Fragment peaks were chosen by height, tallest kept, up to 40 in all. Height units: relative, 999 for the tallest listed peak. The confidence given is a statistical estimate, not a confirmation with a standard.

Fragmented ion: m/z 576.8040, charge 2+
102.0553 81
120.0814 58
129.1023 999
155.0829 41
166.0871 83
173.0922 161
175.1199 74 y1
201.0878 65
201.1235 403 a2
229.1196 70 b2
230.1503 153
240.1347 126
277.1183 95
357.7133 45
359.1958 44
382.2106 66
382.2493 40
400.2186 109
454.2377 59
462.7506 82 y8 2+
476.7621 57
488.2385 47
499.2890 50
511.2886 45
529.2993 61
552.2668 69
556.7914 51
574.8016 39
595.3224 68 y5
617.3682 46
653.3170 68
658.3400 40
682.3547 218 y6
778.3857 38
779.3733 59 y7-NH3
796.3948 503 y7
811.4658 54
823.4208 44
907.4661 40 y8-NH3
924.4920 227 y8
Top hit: DIKNSGYISR (confidence 99%)
Elemental formula: C49H81N15O17 | Error: -0.0 ppm | Share of listed intensity explained: 37% | Bonds covered: 5 of 9 | Source protein: Eukaryotic translation initiation factor 2-alpha kinase 3 (EIF2AK3, Q9NZJ5) | Organism: Homo sapiens

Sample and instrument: Sample organism: Homo sapiens. The peptides were analyzed without enzymatic digestion. Fragmentation | HCD.